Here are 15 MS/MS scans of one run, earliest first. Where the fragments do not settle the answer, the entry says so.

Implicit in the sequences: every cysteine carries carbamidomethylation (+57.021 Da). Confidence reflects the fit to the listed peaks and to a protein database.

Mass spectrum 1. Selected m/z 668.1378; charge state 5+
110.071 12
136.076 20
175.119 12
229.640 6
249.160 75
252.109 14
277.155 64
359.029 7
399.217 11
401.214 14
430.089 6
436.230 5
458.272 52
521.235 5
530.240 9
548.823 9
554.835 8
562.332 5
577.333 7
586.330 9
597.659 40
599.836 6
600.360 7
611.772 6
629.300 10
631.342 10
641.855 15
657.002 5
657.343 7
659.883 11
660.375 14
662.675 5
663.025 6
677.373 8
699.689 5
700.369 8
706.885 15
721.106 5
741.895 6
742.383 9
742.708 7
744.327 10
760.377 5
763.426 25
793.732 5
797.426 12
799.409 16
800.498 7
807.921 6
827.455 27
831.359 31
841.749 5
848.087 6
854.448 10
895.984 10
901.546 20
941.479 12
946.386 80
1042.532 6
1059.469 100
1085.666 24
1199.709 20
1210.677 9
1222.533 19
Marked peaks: 175.119 y1, 229.640 y4++, 399.217 y7++, 458.272 y4, 548.823 b11++, 586.330 y5, 700.369 y6, 797.426 y7, 799.409 b22+++, 854.448 y8, 941.479 y9, 1042.532 y10
Rank 1: PPRPRPAPAVGEAEDK(prop)ENQQATSGPNQPSVR
Assignment confidence: uncertain, 40%

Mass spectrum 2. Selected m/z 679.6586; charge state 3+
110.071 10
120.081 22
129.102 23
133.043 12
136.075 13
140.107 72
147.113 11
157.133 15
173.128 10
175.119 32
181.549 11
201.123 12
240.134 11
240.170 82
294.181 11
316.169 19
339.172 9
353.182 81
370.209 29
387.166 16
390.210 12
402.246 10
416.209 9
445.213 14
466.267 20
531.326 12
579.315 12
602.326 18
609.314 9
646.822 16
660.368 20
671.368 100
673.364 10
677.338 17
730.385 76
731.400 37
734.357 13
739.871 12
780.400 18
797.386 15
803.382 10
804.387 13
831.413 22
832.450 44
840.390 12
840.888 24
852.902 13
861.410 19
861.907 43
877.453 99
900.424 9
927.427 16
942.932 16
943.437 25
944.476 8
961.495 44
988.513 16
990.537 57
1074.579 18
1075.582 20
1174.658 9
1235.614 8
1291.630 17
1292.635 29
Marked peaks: 133.043 immonium C(cam), 157.133 a1, 175.119 y1, 316.169 b2, 445.213 b3, 531.326 y4, 660.368 y5, 731.400 y6, 832.450 y7, 861.410 y15++, 944.476 y8-NH3, 961.495 y8, 1074.579 y9, 1075.582 y9 isotope, 1291.630 y11
Rank 1: K(prop)MEDSVGCLETAEEVKR
Assignment confidence: probable, 90%
Modifications: propionylation on K1 | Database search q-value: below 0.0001

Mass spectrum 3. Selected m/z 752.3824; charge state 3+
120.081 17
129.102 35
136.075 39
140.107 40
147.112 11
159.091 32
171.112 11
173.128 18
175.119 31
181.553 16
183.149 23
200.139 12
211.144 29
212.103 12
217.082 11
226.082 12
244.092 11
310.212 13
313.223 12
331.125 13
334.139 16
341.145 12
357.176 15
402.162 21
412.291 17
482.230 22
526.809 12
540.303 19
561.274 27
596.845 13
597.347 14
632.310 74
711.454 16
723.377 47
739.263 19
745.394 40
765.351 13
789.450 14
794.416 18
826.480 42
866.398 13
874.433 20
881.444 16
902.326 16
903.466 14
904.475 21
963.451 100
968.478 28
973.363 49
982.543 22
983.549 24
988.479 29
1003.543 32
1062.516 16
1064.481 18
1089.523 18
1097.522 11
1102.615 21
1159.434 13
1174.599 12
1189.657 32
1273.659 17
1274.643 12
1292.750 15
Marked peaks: 159.091 immonium W, 175.119 y1, 313.223 b2, 341.145 int. PNE, 357.176 int. NEI, 412.291 b3, 561.274 y5, 632.310 y6, 711.454 b5, 745.394 y7, 826.480 b6, 874.433 y8, 963.451 y17-NH3++, 988.479 y9, 1089.523 y10
Rank 1: KK(prop)VWLDPNETNEIANANSR
Assignment confidence: uncertain, 55%
Alternatives: K(prop)KVWLDPNETNEIANANSR (outside chance, 30%)
Positional isomers that this scan does not fully resolve.

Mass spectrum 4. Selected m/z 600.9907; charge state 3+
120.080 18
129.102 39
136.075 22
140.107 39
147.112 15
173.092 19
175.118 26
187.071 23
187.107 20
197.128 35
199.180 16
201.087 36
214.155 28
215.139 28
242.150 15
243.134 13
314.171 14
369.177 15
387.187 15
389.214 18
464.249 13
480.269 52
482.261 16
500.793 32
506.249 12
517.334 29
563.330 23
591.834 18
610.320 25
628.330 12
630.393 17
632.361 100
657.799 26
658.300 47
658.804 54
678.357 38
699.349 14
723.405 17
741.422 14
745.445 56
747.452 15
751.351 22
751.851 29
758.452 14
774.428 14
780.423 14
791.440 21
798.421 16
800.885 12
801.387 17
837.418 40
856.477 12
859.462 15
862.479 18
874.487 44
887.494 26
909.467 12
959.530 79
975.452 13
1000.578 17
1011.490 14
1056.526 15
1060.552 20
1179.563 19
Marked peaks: 129.102 y1-H2O, 147.112 y1, 215.139 a2, 243.134 b2, 369.177 int. DSK(prop)-H2O, 387.187 int. DSK(prop), 482.261 b4-H2O, 517.334 y4, 610.320 b5-H2O, 628.330 b5, 632.361 y5, 723.405 b6-H2O, 745.445 y6, 780.423 b7-H2O, 856.477 y7-H2O, 874.487 y7, 909.467 b8-H2O, 1056.526 b9, 1060.552 y9
Rank 1: ELKEQLGEEIDSK(prop)VK
Assignment confidence: probable, 90%
Modifications: propionylation on K13 | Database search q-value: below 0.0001

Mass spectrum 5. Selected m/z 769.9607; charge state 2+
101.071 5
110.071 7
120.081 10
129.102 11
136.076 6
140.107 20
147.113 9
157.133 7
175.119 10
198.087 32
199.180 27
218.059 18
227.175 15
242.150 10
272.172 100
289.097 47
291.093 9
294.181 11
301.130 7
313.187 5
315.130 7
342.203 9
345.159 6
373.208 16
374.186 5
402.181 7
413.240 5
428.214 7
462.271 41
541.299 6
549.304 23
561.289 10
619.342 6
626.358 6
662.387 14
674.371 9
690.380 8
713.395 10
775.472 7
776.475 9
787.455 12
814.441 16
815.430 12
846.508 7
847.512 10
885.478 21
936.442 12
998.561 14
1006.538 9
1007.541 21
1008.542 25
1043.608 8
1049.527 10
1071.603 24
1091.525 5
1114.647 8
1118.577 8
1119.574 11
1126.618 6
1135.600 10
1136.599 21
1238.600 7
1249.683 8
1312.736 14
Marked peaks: 129.102 y1-H2O, 147.113 y1, 199.180 a2, 227.175 b2, 373.208 y3, 561.289 y5, 674.371 y6, 787.455 y7, 1071.603 y10, 1312.736 y12
Rank 1: LLGK(prop)GNIIISTPEK
Assignment confidence: probable, 90%
Modifications: propionylation on K4 | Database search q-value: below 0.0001

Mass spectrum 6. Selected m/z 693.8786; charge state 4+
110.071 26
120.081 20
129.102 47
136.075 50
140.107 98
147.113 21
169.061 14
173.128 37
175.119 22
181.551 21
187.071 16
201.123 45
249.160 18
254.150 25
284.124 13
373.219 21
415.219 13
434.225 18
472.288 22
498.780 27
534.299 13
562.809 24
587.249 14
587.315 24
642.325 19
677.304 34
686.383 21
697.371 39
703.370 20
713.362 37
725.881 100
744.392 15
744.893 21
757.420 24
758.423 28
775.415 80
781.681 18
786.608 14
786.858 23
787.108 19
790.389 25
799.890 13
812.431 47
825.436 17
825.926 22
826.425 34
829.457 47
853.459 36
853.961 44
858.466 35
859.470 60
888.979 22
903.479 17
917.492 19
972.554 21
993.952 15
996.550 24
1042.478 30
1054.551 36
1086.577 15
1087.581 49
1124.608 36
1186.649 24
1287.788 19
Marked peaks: 110.071 immonium H, 129.102 y1-H2O, 136.075 immonium Y, 147.113 y1, 249.160 a2, 254.150 int. VGP, 284.124 int. GPE, 434.225 y4, 498.780 b8++, 534.299 b9++, 562.809 b10++, 642.325 b5, 697.371 y12++, 713.362 b6, 725.881 y13++, 775.415 y14++, 812.431 b7, 853.459 y16++, 853.961 y16++ isotope, 888.979 y17++, 917.492 y8, 996.550 b8, 1054.551 y9, 1124.608 b10
Rank 1: LYVHEAVK(prop)AGVVGPELHEQLLSAEK
Assignment confidence: probable, 90%
Modifications: propionylation on K8 | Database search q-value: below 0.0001

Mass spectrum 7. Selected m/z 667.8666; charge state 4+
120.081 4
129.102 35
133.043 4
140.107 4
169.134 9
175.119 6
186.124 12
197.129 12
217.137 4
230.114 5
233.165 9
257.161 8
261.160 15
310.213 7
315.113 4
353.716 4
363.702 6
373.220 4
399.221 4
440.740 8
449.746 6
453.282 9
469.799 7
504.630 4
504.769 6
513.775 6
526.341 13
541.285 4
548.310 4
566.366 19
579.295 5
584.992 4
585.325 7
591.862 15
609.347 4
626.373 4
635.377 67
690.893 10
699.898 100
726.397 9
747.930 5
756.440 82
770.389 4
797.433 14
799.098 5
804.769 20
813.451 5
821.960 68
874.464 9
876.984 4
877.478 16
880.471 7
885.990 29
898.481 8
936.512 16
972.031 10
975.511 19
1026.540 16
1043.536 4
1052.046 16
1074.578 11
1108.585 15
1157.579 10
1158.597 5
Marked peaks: 120.081 b3-H2O++, 133.043 immonium C(cam), 169.134 int. PV-CO, 175.119 y1, 186.124 int. GK, 197.129 int. PV, 230.114 int. TQ, 257.161 b3, 310.213 int. PVI, 363.702 b7++, 373.220 y3, 399.221 b8++, 440.740 b9-H2O++, 449.746 b9++, 453.282 b5, 469.799 y7++, 504.630 y12+++, 504.769 b10-H2O++, 513.775 b10++, 526.341 y8++, 548.310 y13+++, 566.366 b6, 579.295 b11++, 591.862 y9++, 609.347 y5-NH3, 626.373 y5, 635.377 y10++, 690.893 y11-H2O++, 699.898 y11++, 726.397 b7, 747.930 y12-NH3++, 756.440 y12++, 797.433 b8, 804.769 y20+++, 813.451 y13-NH3++, 821.960 y13++, 876.984 y14-H2O++, 877.478 y14-NH3++, 880.471 b9-H2O, 885.990 y14++, 898.481 b9, 936.512 y15++, 972.031 y16++, 1026.540 b10, 1043.536 y17-NH3++, 1052.046 y17++, 1108.585 y18++, 1157.579 b11
Rank 1: AGKPVICATQMLESMIK(prop)KPRPTR
Assignment confidence: favoured, 75%
Alternatives: AGKPVICATQMLESMIKK(prop)PRPTR (outside chance, 15%)
Positional isomers that this scan does not fully resolve.

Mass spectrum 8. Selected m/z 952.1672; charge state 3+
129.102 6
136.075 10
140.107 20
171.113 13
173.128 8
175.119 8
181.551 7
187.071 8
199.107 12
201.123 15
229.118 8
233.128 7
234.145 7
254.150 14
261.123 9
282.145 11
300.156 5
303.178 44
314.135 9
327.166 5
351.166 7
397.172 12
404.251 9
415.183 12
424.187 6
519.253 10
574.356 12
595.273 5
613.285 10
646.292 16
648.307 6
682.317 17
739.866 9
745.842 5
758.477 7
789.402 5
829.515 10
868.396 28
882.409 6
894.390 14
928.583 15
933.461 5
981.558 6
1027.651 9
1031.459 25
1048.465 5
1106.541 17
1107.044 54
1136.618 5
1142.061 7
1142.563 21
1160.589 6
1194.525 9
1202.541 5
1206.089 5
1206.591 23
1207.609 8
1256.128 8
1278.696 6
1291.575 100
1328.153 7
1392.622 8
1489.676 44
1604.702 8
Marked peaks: 129.102 y1-H2O, 234.145 y2, 404.251 y4, 574.356 y6, 758.477 y7, 829.515 y8, 894.390 b9, 928.583 y9, 1027.651 y10, 1048.465 b11, 1160.589 b24-H2O++, 1202.541 b13
Rank 1: ATCAPQHGAPGPGPADASK(prop)VVAK(prop)GLGLSK
Assignment confidence: uncertain, 40%

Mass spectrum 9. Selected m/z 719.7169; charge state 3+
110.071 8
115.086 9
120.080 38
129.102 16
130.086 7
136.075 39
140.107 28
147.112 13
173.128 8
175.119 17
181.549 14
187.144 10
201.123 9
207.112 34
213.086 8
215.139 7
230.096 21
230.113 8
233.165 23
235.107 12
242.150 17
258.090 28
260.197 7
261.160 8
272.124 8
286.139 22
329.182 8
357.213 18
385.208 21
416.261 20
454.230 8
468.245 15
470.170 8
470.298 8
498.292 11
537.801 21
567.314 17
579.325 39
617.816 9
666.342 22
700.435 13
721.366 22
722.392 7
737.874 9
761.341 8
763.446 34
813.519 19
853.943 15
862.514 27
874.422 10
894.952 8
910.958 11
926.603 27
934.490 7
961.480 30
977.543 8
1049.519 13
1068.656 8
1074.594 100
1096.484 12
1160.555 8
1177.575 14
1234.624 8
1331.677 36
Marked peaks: 136.075 immonium Y, 173.128 int. IS-CO, 175.119 y1, 201.123 int. IS, 213.086 int. PD, 230.096 int. PC-CO, 242.150 int. IQ, 258.090 int. PC, 272.124 int. GDV, 286.139 b3, 329.182 int. SIQ, 357.213 a4, 385.208 b4, 416.261 y3, 470.170 int. PCPD, 470.298 a5, 498.292 b5, 537.801 y8++, 567.314 b6-H2O, 579.325 y4, 617.816 y9++, 666.342 y10++, 721.366 y11-H2O++, 763.446 y5, 862.514 y6, 977.543 y7, 1074.594 y8, 1234.624 y9, 1331.677 y10
Rank 1: LGDVISIQPCPDVK(prop)YGK(prop)R
Assignment confidence: probable, 90%
Modifications: propionylation on K14 and propionylation on K17 | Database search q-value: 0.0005

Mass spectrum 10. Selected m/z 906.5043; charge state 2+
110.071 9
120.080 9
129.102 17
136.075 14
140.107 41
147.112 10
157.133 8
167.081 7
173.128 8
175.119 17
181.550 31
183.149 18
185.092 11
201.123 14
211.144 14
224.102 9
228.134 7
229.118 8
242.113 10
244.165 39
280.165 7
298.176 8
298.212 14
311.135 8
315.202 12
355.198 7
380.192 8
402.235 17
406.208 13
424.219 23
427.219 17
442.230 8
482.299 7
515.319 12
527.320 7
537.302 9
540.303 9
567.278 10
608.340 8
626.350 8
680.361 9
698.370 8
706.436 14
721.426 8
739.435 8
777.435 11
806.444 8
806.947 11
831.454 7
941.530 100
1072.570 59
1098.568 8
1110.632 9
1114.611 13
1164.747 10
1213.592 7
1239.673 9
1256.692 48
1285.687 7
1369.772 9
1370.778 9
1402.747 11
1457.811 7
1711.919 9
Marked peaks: 129.102 y1-H2O, 147.112 y1, 167.081 int. PS-H2O, 173.128 a2, 185.092 int. PS, 201.123 b2, 224.102 int. SGP-H2O, 242.113 int. SGP, 244.165 y2, 298.176 y3-NH3, 298.212 int. LK(prop), 315.202 y3, 355.198 b4, 402.235 y4, 424.219 b5-H2O, 427.219 int. PSLE, 442.230 b5, 482.299 int. PSLK(prop), 515.319 y5, 537.302 b6-H2O, 540.303 int. PSLEI, 626.350 y6-H2O, 721.426 b7-H2O, 739.435 b7, 777.435 y14++, 941.530 y9, 1072.570 y10, 1239.673 y11-NH3, 1256.692 y11, 1369.772 y12, 1370.778 y12 isotope
Rank 1: LSGPSLK(prop)MPSLEISAPK selected as M+1
Assignment confidence: probable, 90%
Modifications: propionylation on K7 | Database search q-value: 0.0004

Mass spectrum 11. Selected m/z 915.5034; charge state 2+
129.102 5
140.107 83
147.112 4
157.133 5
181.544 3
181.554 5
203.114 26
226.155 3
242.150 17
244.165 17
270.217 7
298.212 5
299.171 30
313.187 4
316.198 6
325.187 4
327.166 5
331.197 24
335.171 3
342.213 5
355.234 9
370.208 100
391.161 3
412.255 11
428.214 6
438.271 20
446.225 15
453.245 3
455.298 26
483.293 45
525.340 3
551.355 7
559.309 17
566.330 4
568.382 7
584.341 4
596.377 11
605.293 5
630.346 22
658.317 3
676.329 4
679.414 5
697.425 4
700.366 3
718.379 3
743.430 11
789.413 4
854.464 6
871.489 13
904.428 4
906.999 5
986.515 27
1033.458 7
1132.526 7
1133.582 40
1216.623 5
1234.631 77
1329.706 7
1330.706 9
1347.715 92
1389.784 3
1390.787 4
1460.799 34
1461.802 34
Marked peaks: 129.102 y1-H2O, 147.112 y1, 226.155 y2-H2O, 242.150 int. GK(prop), 244.165 y2, 270.217 int. K(prop)I-CO, 298.212 int. K(prop)I, 299.171 int. GGK(prop), 313.187 y3-H2O, 331.197 y3, 342.213 a4, 355.234 int. GK(prop)I, 370.208 b4, 391.161 int. FDQ, 412.255 int. GGK(prop)I, 428.214 y4-H2O, 446.225 y4, 455.298 a5, 483.293 b5, 559.309 y5, 568.382 a6, 596.377 b6, 630.346 y6, 679.414 b7-H2O, 697.425 b7, 743.430 y7, 854.464 y8-NH3, 871.489 y8, 906.999 precursor-NH3++, 986.515 y9, 1133.582 y10, 1216.623 y11-H2O, 1234.631 y11, 1329.706 y12-H2O, 1330.706 y12-H2O isotope, 1347.715 y12, 1460.799 y13, 1461.802 y13 isotope
Rank 1: AGGK(prop)ILTFDQLALDSPK
Assignment confidence: probable, 90%
Modifications: propionylation on K4 | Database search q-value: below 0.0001

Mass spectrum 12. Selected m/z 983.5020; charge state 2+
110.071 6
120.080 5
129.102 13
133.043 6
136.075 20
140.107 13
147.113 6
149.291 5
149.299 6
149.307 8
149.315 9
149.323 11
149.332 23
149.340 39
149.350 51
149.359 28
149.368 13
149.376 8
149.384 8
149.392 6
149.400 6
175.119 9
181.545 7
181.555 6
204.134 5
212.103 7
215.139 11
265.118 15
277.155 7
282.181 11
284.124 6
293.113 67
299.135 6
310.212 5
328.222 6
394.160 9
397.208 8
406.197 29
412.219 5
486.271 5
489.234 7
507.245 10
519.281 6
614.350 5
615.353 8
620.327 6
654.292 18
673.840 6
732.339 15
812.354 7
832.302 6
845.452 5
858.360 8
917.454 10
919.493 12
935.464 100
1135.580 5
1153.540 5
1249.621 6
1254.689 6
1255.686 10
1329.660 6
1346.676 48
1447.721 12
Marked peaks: 120.080 immonium F, 129.102 y1-H2O, 136.075 immonium Y, 147.113 y1, 204.134 y2, 212.103 int. PN, 215.139 int. LT, 265.118 a2, 282.181 int. PK(prop), 293.113 b2, 299.135 int. PNS, 310.212 int. ILT-H2O, 328.222 int. ILT, 406.197 b3, 412.219 int. PNSI, 486.271 int. PK(prop)GF, 519.281 b4, 620.327 b5, 654.292 y6, 673.840 y12++, 732.339 int. PK(prop)GFMD, 917.454 y8-H2O, 935.464 y8, 1135.580 y10, 1249.621 y11, 1329.660 y12-NH3, 1346.676 y12, 1447.721 y13
Rank 1: YEILTPNSIPK(prop)GFMDGK
Assignment confidence: probable, 90%
Modifications: propionylation on K11 | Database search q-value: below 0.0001

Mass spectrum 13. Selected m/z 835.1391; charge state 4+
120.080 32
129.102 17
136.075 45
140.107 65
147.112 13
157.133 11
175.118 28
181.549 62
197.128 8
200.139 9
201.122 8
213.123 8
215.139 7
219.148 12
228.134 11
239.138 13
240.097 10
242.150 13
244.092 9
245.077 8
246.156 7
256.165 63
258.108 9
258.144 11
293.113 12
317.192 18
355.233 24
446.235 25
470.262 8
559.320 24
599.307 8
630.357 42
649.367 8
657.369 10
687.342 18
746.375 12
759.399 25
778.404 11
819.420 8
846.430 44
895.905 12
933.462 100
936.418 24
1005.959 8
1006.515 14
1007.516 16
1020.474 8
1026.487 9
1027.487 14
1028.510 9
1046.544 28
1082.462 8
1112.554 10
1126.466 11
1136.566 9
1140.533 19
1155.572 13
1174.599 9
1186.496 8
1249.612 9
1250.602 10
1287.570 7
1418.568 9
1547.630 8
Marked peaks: 120.080 immonium F, 136.075 immonium Y, 175.118 y1, 201.122 int. LS, 239.138 b2-NH3, 240.097 int. EQ-H2O, 242.150 int. QL, 245.077 int. DE, 246.156 y2, 256.165 b2, 258.108 int. EQ, 293.113 int. EY, 317.192 y3, 355.233 b3, 446.235 y4, 470.262 b4, 559.320 y5, 599.307 b5, 630.357 y6, 746.375 b6, 759.399 y7, 846.430 y8, 933.462 y9, 936.418 b16++, 1005.959 y18-NH3++, 1046.544 y10, 1082.462 b18++, 1174.599 y11, 1287.570 y23-H2O++
Rank 1: AK(prop)VDEFPLCGHMVSDEYEQLSSEALEAAR
Assignment confidence: probable, 90%
Modifications: propionylation on K2 | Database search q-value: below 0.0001

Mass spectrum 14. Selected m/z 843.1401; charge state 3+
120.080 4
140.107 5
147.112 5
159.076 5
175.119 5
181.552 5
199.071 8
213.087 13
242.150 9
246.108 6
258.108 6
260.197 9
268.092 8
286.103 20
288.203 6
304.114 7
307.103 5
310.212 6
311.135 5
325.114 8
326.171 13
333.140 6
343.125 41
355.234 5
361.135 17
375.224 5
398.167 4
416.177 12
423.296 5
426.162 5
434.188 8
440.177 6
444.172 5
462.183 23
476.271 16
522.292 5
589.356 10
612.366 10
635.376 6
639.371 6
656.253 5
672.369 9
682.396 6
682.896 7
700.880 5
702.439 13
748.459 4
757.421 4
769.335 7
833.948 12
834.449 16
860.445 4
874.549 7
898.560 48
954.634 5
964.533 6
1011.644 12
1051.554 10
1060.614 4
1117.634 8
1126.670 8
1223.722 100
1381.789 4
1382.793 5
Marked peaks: none made
Rank 1: unassigned

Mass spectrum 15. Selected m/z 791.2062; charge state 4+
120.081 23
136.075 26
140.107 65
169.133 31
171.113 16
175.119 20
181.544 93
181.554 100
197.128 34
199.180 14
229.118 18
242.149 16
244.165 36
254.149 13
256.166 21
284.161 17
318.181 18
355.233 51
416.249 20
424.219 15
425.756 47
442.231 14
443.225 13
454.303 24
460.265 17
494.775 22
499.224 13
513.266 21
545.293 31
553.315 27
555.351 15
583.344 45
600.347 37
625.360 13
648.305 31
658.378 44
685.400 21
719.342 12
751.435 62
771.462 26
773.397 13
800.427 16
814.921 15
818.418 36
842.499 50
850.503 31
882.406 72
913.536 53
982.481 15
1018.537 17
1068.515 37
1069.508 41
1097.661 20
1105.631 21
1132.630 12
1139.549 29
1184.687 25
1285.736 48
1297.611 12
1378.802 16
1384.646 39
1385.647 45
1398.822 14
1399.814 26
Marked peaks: 171.113 b2, 244.165 y2, 256.166 int. AAI, 355.233 b3, 416.249 y4, 425.756 b8++, 442.231 int. PAVSS, 443.225 int. NSIQ, 454.303 b4, 460.265 b9-H2O++, 545.293 y5, 553.315 b11-H2O++, 555.351 a5, 583.344 b5, 658.378 y6, 751.435 b7, 771.462 y7, 842.499 y8, 850.503 b8, 913.536 y9, 1097.661 y10, 1105.631 b11-H2O, 1184.687 y11, 1285.736 y12, 1398.822 y13
Rank 1: VAK(prop)VEPAVSSVVNSIQVLTSK(prop)AAILETAPK
Assignment confidence: probable, 90%
Modifications: propionylation on K3 and propionylation on K21 | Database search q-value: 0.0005

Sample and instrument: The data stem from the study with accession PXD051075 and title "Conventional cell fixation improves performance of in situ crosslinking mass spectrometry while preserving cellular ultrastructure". The study covers Escherichia coli and Homo sapiens. Enzyme used for proteolysis: trypsin. MS instrument: Orbitrap Eclipse | fragmentation: HCD.